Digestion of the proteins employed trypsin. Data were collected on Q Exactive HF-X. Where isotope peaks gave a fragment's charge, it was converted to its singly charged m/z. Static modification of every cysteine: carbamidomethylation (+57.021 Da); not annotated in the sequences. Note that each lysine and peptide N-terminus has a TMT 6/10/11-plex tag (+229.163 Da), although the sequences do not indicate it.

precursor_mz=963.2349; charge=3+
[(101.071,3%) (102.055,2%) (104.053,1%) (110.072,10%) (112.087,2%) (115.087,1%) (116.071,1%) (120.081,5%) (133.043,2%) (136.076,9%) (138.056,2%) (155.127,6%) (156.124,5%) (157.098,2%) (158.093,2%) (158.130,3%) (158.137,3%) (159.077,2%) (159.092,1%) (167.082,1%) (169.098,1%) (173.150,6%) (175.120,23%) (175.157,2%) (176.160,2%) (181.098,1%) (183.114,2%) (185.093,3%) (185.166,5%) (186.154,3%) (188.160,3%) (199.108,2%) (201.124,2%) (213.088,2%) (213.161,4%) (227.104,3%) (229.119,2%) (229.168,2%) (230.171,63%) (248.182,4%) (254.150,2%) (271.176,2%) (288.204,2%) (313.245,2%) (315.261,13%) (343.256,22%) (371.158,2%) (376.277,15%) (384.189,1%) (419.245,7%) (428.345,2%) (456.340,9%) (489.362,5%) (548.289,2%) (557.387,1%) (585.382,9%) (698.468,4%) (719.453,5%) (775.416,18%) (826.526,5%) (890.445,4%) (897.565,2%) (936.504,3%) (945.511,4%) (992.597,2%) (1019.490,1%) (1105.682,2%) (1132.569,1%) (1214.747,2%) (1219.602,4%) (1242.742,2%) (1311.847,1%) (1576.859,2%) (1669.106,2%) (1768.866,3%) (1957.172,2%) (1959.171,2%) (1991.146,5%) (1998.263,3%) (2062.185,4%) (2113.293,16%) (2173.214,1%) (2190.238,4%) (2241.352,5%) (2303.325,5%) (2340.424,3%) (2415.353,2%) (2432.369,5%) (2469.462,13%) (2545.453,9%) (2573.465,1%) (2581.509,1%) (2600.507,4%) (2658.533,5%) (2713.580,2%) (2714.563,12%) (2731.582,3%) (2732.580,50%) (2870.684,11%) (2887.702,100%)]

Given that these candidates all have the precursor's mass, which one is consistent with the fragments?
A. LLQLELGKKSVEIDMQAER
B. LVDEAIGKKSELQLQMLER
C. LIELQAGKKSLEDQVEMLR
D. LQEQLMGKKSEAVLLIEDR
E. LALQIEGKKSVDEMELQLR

C, that is, LIELQAGKKSLEDQVEMLR. The counts of b and y ions that match are 8 for A, 6 for B, 31 for C, 5 for D and 13 for E.

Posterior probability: 0.99
Assigned peaks:
- imm. Q, 101.071
- imm. E, 102.055
- imm. M, 104.053
- imm. R-NH3, 112.087
- y1-NH3, 158.093
- y1, 175.120
- tag ion, 230.171
- y2-NH3, 271.176
- y2, 288.204
- a1, 315.261
- b1, 343.256
- y3, 419.245
- a2, 428.345
- b2, 456.340
- y4, 548.289
- a3, 557.387
- b3, 585.382
- b4, 698.468
- y6, 775.416
- b5, 826.526
- y7, 890.445
- b6, 897.565
- y8, 1019.490
- y9, 1132.569
- y10, 1219.602
- b8, 1311.847
- y11, 1576.859
- b9, 1669.106
- y13, 1991.146
- b12, 1998.263
- y14, 2062.185
- b13, 2113.293
- y15-NH3, 2173.214
- y15, 2190.238
- b14, 2241.352
- y16, 2303.325
- b15, 2340.424
- y17-NH3, 2415.353
- y17, 2432.369
- b16, 2469.462
- y18, 2545.453
- b17, 2600.507
- b18, 2713.580
- precursor, 2887.702